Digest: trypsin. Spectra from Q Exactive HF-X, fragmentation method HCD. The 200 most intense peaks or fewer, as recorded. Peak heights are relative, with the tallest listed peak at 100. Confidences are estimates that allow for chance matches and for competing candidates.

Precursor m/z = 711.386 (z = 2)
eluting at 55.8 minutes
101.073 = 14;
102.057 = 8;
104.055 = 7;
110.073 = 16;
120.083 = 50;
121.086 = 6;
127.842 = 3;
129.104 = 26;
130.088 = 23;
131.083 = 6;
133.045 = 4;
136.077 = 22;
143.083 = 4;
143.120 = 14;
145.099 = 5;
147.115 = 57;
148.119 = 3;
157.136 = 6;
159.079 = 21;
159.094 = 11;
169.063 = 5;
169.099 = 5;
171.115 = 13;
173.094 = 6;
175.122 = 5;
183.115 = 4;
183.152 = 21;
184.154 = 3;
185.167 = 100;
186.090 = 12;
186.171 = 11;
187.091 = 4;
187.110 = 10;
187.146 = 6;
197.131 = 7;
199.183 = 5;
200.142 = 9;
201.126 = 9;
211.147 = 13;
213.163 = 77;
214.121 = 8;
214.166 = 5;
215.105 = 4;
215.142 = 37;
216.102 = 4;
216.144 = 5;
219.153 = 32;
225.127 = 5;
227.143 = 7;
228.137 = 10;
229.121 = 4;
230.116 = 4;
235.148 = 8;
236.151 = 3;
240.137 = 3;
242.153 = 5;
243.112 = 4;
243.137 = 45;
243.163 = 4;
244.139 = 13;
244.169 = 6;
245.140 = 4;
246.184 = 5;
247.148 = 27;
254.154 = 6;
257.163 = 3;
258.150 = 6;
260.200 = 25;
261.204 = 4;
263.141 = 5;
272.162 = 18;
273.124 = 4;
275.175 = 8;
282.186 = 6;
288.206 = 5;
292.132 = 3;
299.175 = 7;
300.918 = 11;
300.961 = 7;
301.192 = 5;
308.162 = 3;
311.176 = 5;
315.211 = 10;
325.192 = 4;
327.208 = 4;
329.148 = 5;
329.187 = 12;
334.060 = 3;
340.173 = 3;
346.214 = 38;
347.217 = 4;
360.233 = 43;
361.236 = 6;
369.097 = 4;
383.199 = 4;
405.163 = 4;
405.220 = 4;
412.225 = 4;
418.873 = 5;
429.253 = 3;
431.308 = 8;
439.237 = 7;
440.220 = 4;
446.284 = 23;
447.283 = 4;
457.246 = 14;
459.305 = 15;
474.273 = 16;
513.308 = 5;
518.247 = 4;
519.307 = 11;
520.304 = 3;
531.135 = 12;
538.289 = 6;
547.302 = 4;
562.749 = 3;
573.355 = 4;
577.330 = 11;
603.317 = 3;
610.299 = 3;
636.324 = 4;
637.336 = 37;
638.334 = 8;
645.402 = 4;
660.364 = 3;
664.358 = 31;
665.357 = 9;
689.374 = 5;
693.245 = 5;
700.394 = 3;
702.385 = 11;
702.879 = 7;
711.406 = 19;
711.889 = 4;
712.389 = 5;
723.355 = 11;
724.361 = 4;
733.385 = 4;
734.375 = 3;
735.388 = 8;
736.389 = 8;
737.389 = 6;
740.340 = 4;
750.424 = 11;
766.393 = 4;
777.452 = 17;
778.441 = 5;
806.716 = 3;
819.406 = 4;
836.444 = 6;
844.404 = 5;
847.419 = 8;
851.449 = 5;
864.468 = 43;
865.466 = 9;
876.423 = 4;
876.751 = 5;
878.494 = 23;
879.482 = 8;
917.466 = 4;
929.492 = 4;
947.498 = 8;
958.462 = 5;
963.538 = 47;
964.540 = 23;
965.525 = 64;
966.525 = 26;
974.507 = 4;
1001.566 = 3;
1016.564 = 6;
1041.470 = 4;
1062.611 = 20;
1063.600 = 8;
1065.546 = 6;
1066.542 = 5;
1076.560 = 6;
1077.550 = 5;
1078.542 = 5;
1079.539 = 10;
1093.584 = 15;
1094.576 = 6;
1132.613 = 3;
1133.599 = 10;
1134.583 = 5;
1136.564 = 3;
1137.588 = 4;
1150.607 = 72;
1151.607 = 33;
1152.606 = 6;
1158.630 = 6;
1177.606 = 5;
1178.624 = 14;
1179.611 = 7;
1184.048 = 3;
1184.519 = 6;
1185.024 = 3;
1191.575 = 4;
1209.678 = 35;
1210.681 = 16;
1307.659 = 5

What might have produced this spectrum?
1. TGIGQSTISMWIK (prob. 99%)

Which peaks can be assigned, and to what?
147.115 = y1; 260.200 = y2; 446.284 = y3; 577.330 = y4; 664.358 = y5; 878.494 = y7; 965.525 = y8; 1093.584 = y9; 547.302 = y9^2; 1150.607 = y10; 159.079 = b2; 272.162 = b3; 329.187 = b4; 457.246 = b5; 129.104 = y1-H2O; 130.088 = y1-NH3; 429.253 = y3-NH3; 1076.560 = y9-NH3; 538.289 = y9-H2O^2; 254.154 = b3-H2O; 311.176 = b4-H2O; 439.237 = b5-H2O; 440.220 = b5-NH3; 131.083 = a2; 244.169 = a3; 301.192 = a4; 702.385 = parent-H2O^2; 228.137 = int(GIG); 273.124 = int(GQS); 299.175 = int(IGQ); 405.163 = int(SMW); 518.247 = int(ISMW); 101.073 = immonium Q; 104.055 = immonium M; 159.094 = immonium W; 148.119 = y1+i; 261.204 = y2+i; 665.357 = y5+i; 966.525 = y8+i; 1151.607 = y10+i; 1152.606 = y10+2i
Likely co-fragmented peptide: IVFVVNIYQAQK (2+, m/z 711.43): 213.163 = b2; 275.175 = y2; 346.214 = y3; 360.233 = b3; 459.305 = b4; 474.273 = y4; 637.336 = y5; 750.424 = y6; 864.468 = y7; 963.538 = y8; 1062.611 = y9; 1209.678 = y10